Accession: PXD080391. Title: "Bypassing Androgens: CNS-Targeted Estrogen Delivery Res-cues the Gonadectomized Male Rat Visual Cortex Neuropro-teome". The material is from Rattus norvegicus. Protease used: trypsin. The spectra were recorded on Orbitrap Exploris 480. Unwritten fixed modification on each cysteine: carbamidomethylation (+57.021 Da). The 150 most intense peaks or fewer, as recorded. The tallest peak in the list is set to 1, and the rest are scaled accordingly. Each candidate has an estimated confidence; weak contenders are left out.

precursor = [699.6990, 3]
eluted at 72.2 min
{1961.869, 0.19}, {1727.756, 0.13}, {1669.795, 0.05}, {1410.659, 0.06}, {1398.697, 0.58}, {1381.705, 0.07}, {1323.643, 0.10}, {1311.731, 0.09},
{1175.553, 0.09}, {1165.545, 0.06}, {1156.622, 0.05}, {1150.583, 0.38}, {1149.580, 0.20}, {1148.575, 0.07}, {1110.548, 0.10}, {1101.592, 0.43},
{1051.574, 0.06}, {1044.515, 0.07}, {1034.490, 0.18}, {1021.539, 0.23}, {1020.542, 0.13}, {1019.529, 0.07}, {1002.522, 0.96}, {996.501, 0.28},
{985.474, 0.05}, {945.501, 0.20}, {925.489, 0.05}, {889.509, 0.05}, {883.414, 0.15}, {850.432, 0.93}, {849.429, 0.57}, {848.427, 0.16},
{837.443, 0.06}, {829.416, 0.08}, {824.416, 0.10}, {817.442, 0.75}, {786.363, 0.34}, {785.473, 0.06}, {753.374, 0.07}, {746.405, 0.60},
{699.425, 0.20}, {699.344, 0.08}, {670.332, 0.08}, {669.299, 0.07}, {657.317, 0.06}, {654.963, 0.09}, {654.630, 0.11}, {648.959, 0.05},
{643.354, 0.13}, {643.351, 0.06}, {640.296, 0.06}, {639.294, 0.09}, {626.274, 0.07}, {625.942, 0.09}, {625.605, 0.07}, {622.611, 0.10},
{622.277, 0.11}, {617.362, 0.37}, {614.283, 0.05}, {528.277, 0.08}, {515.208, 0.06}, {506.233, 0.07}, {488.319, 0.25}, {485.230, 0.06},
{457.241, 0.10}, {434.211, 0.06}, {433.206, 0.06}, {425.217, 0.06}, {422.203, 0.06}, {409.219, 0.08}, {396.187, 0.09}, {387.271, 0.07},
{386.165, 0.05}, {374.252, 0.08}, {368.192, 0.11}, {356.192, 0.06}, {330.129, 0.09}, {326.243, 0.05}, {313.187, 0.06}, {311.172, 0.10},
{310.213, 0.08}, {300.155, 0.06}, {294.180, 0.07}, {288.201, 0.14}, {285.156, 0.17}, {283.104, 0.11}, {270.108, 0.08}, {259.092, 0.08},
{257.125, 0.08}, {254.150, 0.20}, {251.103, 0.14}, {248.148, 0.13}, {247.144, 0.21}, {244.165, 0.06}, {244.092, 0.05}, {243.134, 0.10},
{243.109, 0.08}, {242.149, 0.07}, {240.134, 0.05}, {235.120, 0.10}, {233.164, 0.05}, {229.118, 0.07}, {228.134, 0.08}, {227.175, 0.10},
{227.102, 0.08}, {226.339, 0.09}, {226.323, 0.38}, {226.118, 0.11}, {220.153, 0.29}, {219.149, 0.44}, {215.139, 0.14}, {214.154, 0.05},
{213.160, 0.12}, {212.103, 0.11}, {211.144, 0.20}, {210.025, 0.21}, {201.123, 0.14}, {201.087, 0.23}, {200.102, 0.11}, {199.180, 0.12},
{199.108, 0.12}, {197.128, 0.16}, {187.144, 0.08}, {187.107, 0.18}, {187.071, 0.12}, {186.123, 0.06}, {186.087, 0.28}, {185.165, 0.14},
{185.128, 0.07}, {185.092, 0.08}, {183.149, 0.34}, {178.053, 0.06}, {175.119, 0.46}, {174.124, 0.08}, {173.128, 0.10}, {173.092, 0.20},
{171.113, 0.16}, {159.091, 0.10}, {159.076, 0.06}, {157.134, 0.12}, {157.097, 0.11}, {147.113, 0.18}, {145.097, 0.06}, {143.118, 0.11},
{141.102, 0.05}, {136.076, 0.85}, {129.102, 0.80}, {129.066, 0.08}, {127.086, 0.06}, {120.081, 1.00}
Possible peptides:
1. ATVGQAEEPIVGQAEETVLR (99%)
Modified residues: none
Chemical formula: C89H149N25O33
Theoretical neutral mass: 2096.0750 Da
Precursor error: +0.1 ppm
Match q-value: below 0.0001
Protein: A-kinase anchor protein 5 (Akap5, P24587)
Organism: Rattus norvegicus
Neutral mass: 2096.075 Da
Identified fragments: 175.12 (y1), 288.20 (y2), 387.27 (y3), 488.32 (y4), 617.36 (y5), 746.41 (y6), 817.44 (y7), 945.50 (y8), 1002.52 (y9), 1101.59 (y10), 1311.73 (y12), 173.09 (b2), 457.24 (b5), 528.28 (b6), 657.32 (b7), 786.36 (b8), 883.41 (b9), 996.50 (b10), 254.15 (b3-H2O), 311.17 (b4-H2O), 145.10 (a2), 244.17 (a3), 257.13 (internal GQA), 285.16 (internal VGQ), 310.21 (internal PIV), 330.13 (internal AEE), 356.19 (internal VGQA), 386.17 (internal GQAE)